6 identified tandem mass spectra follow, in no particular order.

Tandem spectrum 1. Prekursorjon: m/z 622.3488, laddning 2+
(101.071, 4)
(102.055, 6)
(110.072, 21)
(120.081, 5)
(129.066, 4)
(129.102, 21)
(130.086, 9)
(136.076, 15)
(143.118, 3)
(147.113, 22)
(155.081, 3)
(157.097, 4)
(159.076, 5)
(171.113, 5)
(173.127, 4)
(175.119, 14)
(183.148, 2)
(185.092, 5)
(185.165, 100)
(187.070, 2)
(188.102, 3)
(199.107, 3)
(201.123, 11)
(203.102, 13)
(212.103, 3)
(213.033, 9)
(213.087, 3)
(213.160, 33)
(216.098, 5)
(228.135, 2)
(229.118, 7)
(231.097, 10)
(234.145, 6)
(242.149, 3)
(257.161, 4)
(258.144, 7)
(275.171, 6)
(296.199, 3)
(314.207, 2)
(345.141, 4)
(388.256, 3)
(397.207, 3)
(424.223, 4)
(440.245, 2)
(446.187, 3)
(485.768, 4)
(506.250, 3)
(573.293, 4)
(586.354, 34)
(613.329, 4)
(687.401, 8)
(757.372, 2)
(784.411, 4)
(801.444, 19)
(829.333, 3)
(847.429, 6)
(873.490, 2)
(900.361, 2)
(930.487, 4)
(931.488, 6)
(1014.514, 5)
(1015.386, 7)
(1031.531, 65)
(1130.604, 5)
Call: IVTENTPTLQK
Certainty: high
Error: +0.9 ppm | Matched intensity: 72% | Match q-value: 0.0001 | Source protein: Neural cell adhesion molecule L1.2 isoform X1 (l1cama, A0ACD6B6K1) | Residues: 143-153 | Organism: Danio rerio
Marked peaks: 185.165 = a2; 1031.531 = y9; 586.354 = y5; 213.160 = b2; 147.113 = y1; 129.102 = y1-H2O; 801.444 = y7; 203.102 = internal-TE-CO; 201.123 = internal-VT; 231.097 = internal-TE; 130.086 = y1-NH3; 687.401 = y6; 258.144 = y2-NH3; 102.055 = immonium E; 275.171 = y2; 216.098 = internal-NT; 1014.514 = y9-NH3; 171.113 = internal-TP-CO; 1130.604 = y10; 930.487 = y8; 101.071 = immonium Q; 257.161 = y2-H2O; 173.127 = internal-VT-CO; 345.141 = internal-TEN; 446.187 = internal-TENT; 188.102 = internal-NT-CO; 213.087 = internal-TE-H2O; 199.107 = internal-TP; 388.256 = y3; 296.199 = b3-H2O; 242.149 = internal-LQ; 314.207 = b3

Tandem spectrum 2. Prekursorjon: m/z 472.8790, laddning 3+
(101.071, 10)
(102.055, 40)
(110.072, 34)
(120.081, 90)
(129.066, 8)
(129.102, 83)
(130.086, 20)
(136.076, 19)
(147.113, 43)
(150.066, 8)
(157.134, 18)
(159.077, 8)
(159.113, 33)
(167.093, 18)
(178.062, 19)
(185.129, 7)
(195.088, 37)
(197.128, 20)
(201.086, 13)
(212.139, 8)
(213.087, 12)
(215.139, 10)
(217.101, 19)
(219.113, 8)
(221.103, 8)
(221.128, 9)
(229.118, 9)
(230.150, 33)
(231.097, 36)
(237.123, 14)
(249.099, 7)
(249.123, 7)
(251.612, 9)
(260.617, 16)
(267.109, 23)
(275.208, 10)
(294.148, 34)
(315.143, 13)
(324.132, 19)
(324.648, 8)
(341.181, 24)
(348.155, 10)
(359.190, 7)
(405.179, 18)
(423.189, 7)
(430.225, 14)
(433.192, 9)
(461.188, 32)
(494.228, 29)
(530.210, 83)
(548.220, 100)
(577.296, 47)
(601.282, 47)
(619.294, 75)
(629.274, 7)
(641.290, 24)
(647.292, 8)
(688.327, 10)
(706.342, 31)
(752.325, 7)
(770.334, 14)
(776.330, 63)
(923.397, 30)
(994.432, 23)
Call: GHEHSVEFAEM(ox)K
Certainty: high
Error: +0.9 ppm | Matched intensity: 77% | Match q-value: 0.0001 | Source protein: Tenascin isoform X1 (tncb, A0AC58JH92) | Residues: 1784-1795 | Organism: Danio rerio
Marked peaks: 548.220 = b5; 120.081 = immonium F; 530.210 = b5-H2O; 129.102 = y1-H2O; 619.294 = a6; 776.330 = b7; 577.296 = y5-CH4SO; 147.113 = y1; 102.055 = immonium E; 195.088 = b2; 231.097 = b4++; 110.072 = immonium H; 294.148 = y2; 230.150 = y2-CH4SO; 461.188 = b4; 706.342 = y6-CH4SO; 923.397 = b8; 494.228 = y4; 641.290 = y5; 267.109 = internal-HE; 994.432 = b9; 130.086 = y1-NH3; 324.132 = b3; 405.179 = y3-H2O; 167.093 = a2; 430.225 = y4-CH4SO; 770.334 = y6; 201.086 = internal-AE; 315.143 = b6-H2O++; 348.155 = internal-EFA; 433.192 = a4; 229.118 = internal-VE; 219.113 = internal-FA; 647.292 = b6; 359.190 = y3-CH4SO; 423.189 = y3; 752.325 = y6-H2O; 629.274 = b6-H2O; 249.099 = internal-HE-H2O

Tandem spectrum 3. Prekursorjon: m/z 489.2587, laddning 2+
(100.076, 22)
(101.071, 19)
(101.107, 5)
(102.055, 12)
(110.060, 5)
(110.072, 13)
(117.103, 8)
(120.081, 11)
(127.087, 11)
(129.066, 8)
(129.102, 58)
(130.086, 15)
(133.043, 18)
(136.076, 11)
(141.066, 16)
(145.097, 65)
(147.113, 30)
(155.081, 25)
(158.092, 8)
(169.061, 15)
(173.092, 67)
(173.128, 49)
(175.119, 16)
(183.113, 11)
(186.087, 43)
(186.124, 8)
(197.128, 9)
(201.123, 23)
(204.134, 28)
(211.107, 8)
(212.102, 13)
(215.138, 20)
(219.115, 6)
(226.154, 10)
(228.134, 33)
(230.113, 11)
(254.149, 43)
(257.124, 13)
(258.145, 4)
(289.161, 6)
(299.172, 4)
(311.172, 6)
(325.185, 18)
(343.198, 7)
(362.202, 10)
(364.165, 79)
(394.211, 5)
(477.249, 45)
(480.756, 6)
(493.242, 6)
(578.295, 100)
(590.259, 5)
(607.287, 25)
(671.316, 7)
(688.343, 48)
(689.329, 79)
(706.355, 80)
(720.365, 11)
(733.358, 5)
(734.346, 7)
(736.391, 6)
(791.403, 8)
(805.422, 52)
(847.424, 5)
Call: ATVQTLC(cam)GK
Certainty: high
Error: +1.7 ppm | Matched intensity: 75% | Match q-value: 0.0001 | Source protein: Myosin heavy chain, fast skeletal muscle (myhb, F1QVX3) | Residues: 60-68 | Organism: Danio rerio
Marked peaks: 578.295 = y5; 706.355 = y6; 364.165 = y3; 689.329 = y6-NH3; 173.092 = b2; 145.097 = a2; 129.102 = y1-H2O; 805.422 = y7; 173.128 = internal-TV-CO; 688.343 = y6-H2O; 477.249 = y4; 254.149 = b3-H2O; 228.134 = internal-VQ; 147.113 = y1; 204.134 = y2; 155.081 = b2-H2O; 201.123 = internal-TV; 215.138 = internal-TL; 101.071 = immonium Q; 133.043 = immonium C(cam); 325.185 = internal-QTL-H2O; 130.086 = y1-NH3; 212.102 = internal-QT-H2O; 183.113 = internal-TV-H2O; 230.113 = internal-QT; 197.128 = internal-TL-H2O; 186.124 = y2-H2O; 343.198 = internal-QTL; 101.107 = immonium K; 394.211 = y7-H2O++

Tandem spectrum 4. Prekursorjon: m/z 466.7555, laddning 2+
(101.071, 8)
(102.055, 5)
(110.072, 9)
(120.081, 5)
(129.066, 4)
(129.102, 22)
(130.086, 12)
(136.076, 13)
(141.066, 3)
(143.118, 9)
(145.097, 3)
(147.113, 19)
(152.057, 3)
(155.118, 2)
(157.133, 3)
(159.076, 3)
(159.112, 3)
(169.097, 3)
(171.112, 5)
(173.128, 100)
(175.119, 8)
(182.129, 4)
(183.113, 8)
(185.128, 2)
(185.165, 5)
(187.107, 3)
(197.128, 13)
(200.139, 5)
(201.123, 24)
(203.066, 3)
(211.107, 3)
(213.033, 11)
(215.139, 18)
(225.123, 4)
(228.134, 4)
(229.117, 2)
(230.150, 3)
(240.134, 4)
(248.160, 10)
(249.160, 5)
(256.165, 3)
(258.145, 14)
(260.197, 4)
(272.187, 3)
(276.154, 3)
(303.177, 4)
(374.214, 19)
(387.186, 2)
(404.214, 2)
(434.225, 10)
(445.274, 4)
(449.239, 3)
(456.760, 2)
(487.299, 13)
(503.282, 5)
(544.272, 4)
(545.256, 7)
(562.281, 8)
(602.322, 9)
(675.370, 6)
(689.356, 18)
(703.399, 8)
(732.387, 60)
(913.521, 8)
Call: SLGLQGETK
Certainty: high
Error: -1.1 ppm | Matched intensity: 57% | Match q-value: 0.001 | Source protein: Eukaryotic translation initiation factor 3 subunit C (eif3c, Q6PFQ2) | Residues: 522-530 | Organism: Danio rerio
Marked peaks: 173.128 = a2; 732.387 = y7; 201.123 = b2; 129.102 = y1-H2O; 147.113 = y1; 258.145 = b3; 130.086 = y1-NH3; 434.225 = y4; 248.160 = y2; 143.118 = internal-LG-CO; 101.071 = immonium Q; 183.113 = b2-H2O; 562.281 = y5; 545.256 = y5-NH3; 675.370 = y6; 102.055 = immonium E; 171.112 = internal-LG; 240.134 = b3-H2O; 544.272 = y5-H2O; 230.150 = a3

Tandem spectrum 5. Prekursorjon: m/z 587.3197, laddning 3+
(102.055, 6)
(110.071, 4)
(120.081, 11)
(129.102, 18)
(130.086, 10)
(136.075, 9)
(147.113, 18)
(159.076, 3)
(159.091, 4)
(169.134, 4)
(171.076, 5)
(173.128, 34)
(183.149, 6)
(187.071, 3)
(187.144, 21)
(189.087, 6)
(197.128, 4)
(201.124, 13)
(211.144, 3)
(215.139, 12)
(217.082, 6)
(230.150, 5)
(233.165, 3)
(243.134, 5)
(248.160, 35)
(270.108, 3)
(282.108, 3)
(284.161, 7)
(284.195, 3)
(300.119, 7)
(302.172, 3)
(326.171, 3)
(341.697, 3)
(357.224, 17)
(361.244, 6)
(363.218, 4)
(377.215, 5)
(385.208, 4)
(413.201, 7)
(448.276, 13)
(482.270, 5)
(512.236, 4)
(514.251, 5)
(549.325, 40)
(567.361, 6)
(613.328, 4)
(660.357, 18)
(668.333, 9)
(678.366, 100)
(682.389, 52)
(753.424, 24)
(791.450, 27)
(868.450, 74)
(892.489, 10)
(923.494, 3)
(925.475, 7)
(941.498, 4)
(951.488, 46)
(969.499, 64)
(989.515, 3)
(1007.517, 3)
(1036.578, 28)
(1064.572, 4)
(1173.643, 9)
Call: SIRPLDADTIETSITK
Certainty: high
Error: +0.5 ppm | Matched intensity: 84% | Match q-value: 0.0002 | Source protein: Pyruvate dehydrogenase E1 component subunit beta (pdhb, Q7T368) | Residues: 270-285 | Organism: Danio rerio
Marked peaks: 678.366 = y6; 868.450 = b8; 969.499 = b9; 682.389 = b6; 951.488 = b9-H2O; 549.325 = y5; 248.160 = y2; 173.128 = a2; 791.450 = y7; 753.424 = b7; 187.144 = internal-TI-CO; 660.357 = y6-H2O; 129.102 = y1-H2O; 147.113 = y1; 357.224 = b3; 201.124 = b2; 448.276 = y4; 215.139 = internal-TI; 130.086 = y1-NH3; 284.161 = internal-TSI-H2O; 189.087 = internal-TS; 217.082 = internal-DT; 183.149 = internal-PL-CO; 567.361 = b5; 361.244 = y3; 102.055 = immonium E; 482.270 = internal-RPLD; 230.150 = y2-H2O; 243.134 = internal-IE; 171.076 = internal-TS-H2O; 377.215 = b7++; 1064.572 = b10-H2O; 512.236 = internal-PLDAD; 197.128 = internal-TI-H2O; 941.498 = a9; 326.171 = internal-PLD; 989.515 = y9-H2O; 211.144 = internal-PL; 341.697 = b6++; 1007.517 = y9; 302.172 = internal-TSI; 159.076 = internal-DA-CO; 187.071 = internal-DA

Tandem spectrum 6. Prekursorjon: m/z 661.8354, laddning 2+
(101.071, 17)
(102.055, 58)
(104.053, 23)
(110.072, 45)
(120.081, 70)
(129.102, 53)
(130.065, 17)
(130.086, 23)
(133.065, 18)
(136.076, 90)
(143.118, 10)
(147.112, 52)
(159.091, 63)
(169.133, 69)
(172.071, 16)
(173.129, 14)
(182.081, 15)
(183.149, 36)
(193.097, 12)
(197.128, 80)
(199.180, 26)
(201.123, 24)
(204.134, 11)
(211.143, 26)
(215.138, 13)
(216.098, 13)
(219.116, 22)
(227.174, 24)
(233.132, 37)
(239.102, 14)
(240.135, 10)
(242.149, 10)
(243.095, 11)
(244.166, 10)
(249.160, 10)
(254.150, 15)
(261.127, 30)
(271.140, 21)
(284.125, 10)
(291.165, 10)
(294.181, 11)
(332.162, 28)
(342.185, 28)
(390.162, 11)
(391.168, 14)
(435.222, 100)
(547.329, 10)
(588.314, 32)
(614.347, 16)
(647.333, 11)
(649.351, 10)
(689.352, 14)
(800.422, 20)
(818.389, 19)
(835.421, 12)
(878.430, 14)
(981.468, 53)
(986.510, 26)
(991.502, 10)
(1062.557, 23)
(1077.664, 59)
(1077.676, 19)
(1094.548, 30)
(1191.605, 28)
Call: M(ox)LALIQMETEK
Certainty: high
Error: -4.5 ppm | Matched intensity: 28% | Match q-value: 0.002 | Source protein: NADH dehydrogenase [ubiquinone] 1 beta subcomplex subunit 5, mitochondrial isoform X1 (ndufb5, A0AC58JSR1) | Residues: 186-196 | Organism: Danio rerio
Marked peaks: 197.128 = b2-CH4SO; 102.055 = immonium E; 129.102 = y1-H2O; 147.112 = y1; 233.132 = a2; 588.314 = y10++; 261.127 = b2; 332.162 = b3; 104.053 = immonium M; 130.086 = y1-NH3; 1062.557 = y9; 101.071 = immonium Q; 878.430 = y7; 991.502 = y8

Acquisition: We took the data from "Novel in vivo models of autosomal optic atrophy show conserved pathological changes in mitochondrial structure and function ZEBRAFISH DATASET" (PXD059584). In terms of species, the sample is from Danio rerio. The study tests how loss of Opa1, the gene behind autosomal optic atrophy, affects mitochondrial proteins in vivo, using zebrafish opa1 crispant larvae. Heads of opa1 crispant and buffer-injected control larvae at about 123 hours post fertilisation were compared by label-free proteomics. Peptides were generated by digestion with trypsin. Instrument | Q Exactive. The peak lists were processed by MaxQuant, which moves fragments of known charge to their 1+ m/z.